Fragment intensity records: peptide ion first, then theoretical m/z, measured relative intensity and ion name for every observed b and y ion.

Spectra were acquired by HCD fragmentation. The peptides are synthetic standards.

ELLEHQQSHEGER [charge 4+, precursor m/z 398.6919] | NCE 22
618.771  2 "y_10²⁺"
554.250  9 "y_9²⁺"
490.226  4 "y_4"
488.239  4 "y_12³⁺"
485.720  3 "y_8²⁺"
450.545  100 "y_11³⁺"
421.691  1 "y_7²⁺"
412.850  38 "y_10³⁺"
369.836  21 "y_9³⁺"
361.183  3 "y_3"
357.662  2 "y_6²⁺"
243.134  3 "b_2"

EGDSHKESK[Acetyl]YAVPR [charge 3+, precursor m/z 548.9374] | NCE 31
1119.616  6 "y_9"
1040.464  3 "b_9"
991.521  10 "y_8"
870.359  4 "b_8"
862.478  10 "y_7"
783.327  2 "b_7"
775.446  8 "y_6"
758.381  16 "y_13²⁺"
729.870  11 "y_12²⁺"
672.357  14 "y_11²⁺"
654.284  3 "b_6"
637.786  4 "b_11²⁺"
628.841  19 "y_10²⁺"
605.341  100 "y_5"
602.267  4 "b_10²⁺"
560.311  19 "y_9²⁺"
526.189  2 "b_5"
520.736  4 "b_9²⁺"
442.277  94 "y_4"
431.743  2 "y_7²⁺"
388.227  4 "y_6²⁺"
371.240  29 "y_3"
303.174  6 "y_5²⁺"
272.172  34 "y_2"
187.071  2 "b_2"
175.119  7 "y_1"

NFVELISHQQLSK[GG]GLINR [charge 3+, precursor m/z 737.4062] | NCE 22
1396.722  2 "b_12"
1309.690  5 "b_11"
1196.606  6 "b_10"
1142.664  1 "y_9"
1068.547  2 "b_9"
1048.584  3 "y_17²⁺"
1018.550  1 "b_17²⁺"
1014.605  7 "y_8"
975.050  100 "y_16²⁺"
961.528  2 "b_16²⁺"
940.489  1 "b_8"
925.516  85 "y_15²⁺"
904.986  2 "b_15²⁺"
901.521  15 "y_7"
860.995  33 "y_14²⁺"
848.444  1 "b_14²⁺"
819.934  4 "b_13²⁺"
814.489  7 "y_6"
804.452  31 "y_13²⁺"
803.430  2 "b_7"
747.910  35 "y_12²⁺"
716.398  5 "b_6"
704.394  12 "y_11²⁺"
698.865  2 "b_12²⁺"
655.349  7 "b_11²⁺"
635.865  2 "y_10²⁺"
603.314  10 "b_5"
598.807  13 "b_10²⁺"
572.352  23 "y_5"
571.836  2 "y_9²⁺"
515.330  3 "y_4"
507.806  5 "y_8²⁺"
490.230  12 "b_4"
451.264  9 "y_7²⁺"
407.748  4 "y_6²⁺"
402.246  8 "y_3"
361.187  33 "b_3"
289.162  6 "y_2"
262.119  46 "b_2"
175.119  2 "y_1"

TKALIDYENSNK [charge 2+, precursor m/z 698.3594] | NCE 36
1166.569  71 "y_10"
1095.532  38 "y_9"
1048.531  1 "b_9"
982.448  63 "y_8"
934.488  1 "b_8"
869.364  77 "y_7"
805.445  1 "b_7"
754.337  65 "y_6"
647.836  8 "y_11²⁺"
642.382  4 "b_6"
591.273  33 "y_5"
527.355  10 "b_5"
462.231  66 "y_4"
414.271  36 "b_4"
348.188  39 "y_3"
301.187  72 "b_3"
261.156  29 "y_2"
230.150  100 "b_2"
147.113  20 "y_1"

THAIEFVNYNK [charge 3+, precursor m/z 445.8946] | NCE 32
798.414  2 "b_7"
784.399  6 "y_6"
699.346  45 "b_6"
637.330  24 "y_5"
552.278  81 "b_5"
538.262  100 "y_4"
457.224  3 "y_7²⁺"
424.219  38 "y_3"
423.235  47 "b_4"
319.169  2 "y_5²⁺"
310.151  91 "b_3"
276.642  2 "b_5²⁺"
261.156  61 "y_2"
239.114  61 "b_2"
147.113  13 "y_1"

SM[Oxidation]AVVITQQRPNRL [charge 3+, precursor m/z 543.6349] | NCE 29
697.915  100 "y_12²⁺"
662.396  37 "y_11²⁺"
612.862  55 "y_10²⁺"
563.328  19 "y_9²⁺"
506.786  8 "y_8²⁺"
499.299  2 "y_4"
405.180  5 "b_4"
306.112  18 "b_3"
235.075  25 "b_2"

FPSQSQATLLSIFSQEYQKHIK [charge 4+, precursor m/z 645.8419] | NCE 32
1307.674  20 "y_10"
1160.606  20 "y_9"
960.479  29 "b_9"
945.515  16 "y_7"
918.007  14 "y_15²⁺"
867.483  27 "y_14²⁺"
847.394  30 "b_8"
816.473  21 "y_6"
810.941  71 "y_13²⁺"
746.347  27 "b_7"
675.310  21 "b_6"
654.341  100 "y_10²⁺"
653.409  5 "y_5"
547.251  5 "b_5"
525.351  7 "y_4"
460.219  7 "b_4"
397.256  20 "y_3"
260.197  16 "y_2"
245.128  4 "b_2"
147.113  20 "y_1"